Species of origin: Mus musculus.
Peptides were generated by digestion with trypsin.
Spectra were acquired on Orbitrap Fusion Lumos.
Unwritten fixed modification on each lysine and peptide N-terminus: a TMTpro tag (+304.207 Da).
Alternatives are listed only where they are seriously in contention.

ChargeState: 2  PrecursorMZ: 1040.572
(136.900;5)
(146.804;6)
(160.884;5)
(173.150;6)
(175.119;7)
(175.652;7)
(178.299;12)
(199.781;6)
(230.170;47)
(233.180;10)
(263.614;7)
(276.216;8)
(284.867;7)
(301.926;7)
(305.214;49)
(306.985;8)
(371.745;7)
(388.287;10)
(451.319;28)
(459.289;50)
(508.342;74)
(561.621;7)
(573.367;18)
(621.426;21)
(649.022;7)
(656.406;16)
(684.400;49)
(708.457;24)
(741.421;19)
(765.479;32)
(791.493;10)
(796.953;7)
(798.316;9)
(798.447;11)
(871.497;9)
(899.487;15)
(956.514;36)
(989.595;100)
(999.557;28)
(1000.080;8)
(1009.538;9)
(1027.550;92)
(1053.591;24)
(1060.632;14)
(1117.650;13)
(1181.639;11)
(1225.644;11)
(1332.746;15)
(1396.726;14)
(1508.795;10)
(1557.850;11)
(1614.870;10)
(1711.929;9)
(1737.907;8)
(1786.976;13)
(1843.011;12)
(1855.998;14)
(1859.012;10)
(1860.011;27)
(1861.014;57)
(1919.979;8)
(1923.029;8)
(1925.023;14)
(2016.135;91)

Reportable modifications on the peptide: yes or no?
Yes, the peptide carries oxidation on M12.

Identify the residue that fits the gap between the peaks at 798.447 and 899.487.
A gap of 101.040 fits threonine (T), residue mass 101.048.

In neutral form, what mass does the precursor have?
Take the m/z, subtract 1.00728, multiply what remains by 2, and you get 2079.129 Da.

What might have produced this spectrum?
PGPQGGTGAPTM(+15.99)SLGK 99%

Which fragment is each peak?
intact tag at 305.214, y(1) at 451.319, b(2) at 459.289, y(2) at 508.342, y(3) at 621.426, a(4) at 656.406, b(4) at 684.400, y(4) at 708.457, b(5) at 741.421, y(5)-CH4SO at 791.493, b(6) at 798.447, a(7) at 871.497, b(7) at 899.487, b(8) at 956.514, y(7)-CH4SO at 989.595, a(9) at 999.557, b(9)-H2O at 1009.538, b(9) at 1027.550, y(7) at 1053.591, y(8)-CH4SO at 1060.632, y(9)-CH4SO at 1117.650, y(9) at 1181.639, b(11) at 1225.644, y(12)-CH4SO at 1332.746, y(12) at 1396.726, b(14)-CH4SO at 1508.795, y(14)-CH4SO at 1557.850, y(15)-CH4SO at 1614.870

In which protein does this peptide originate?
Cdc42 effector protein 1 (Cdc42ep1, Q91W92), residues 2 to 17.

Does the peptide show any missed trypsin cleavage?
It has none.

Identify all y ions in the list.
y1, y2, y3, y4, y7, y9 and y12.

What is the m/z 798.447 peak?
The ion at m/z 798.447 is b(6), corresponding to the first 6 residues (PGPQGG), charge 1+.